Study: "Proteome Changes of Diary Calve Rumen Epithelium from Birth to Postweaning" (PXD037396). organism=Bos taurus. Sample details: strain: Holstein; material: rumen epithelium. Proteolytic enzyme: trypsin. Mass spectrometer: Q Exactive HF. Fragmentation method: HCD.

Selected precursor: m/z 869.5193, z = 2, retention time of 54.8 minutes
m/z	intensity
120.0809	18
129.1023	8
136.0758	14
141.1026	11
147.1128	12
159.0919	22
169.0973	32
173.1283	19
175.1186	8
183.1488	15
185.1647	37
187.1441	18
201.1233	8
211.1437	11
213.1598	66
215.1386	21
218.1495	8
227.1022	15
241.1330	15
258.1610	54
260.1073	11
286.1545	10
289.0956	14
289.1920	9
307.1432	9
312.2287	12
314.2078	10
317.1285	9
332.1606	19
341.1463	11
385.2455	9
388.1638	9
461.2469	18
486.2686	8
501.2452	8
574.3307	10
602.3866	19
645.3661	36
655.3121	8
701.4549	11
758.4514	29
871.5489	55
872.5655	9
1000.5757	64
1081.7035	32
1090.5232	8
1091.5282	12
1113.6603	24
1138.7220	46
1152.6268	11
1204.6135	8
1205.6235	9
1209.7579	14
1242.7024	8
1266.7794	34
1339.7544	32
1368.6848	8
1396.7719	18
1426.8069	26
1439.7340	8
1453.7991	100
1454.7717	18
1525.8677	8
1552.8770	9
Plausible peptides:
- VLVC(cam)GAGPIGLVSLLAAK	high
Mods: carbamidomethylation on C4
Molecular formula: C79H140N20O21S
Calculated mass: 1737.0223 Da
Precursor error: +1.0 ppm
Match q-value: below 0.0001
Source protein: Sorbitol dehydrogenase (SORD, Q58D31)
Position in protein: 175-192
Organism: Bos taurus
Residues whose order the peaks leave open: V1-L2, P8-L11, S13-A16
Explained peaks:
y1: 147.1128
y2: 218.1495
y6: 602.3866
y7: 701.4549
y11: 1081.7035
y12: 1138.7220
y13: 1209.7579
y14: 1266.7794
y15: 1426.8069
y16: 1525.8677
b2: 213.1598
b3: 312.2287
y1-H2O: 129.1023
y2-NH3: 201.1233
y4-NH3: 385.2455
a2: 185.1647
int C(cam)GA: 289.0956
int SLL: 314.2078
int VC(cam)G: 317.1285
int VC(cam)GA: 388.1638